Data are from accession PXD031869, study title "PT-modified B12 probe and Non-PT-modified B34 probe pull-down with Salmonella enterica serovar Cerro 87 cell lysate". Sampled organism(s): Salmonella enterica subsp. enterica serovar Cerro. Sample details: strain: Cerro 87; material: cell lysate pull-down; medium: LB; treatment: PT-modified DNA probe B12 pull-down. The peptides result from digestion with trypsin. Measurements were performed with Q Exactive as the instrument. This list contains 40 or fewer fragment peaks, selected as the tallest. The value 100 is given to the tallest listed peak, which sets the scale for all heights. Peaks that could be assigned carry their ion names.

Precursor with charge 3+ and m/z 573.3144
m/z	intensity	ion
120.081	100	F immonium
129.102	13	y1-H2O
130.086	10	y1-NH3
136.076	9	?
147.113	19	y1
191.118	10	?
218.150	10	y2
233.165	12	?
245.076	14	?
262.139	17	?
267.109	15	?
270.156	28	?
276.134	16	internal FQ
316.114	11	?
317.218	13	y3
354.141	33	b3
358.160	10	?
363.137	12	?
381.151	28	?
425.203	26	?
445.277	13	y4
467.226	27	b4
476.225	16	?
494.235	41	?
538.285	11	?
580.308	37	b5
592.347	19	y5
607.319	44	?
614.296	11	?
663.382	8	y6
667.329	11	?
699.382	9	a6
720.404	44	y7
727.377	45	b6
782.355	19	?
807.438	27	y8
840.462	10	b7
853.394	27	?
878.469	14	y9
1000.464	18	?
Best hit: TDHILFIASGAFQVAK
Confidence in the match: almost certain
Formula: C80H124N20O22
Calculated monoisotopic mass: 1716.9199 Da
Bond coverage: 13 of 15
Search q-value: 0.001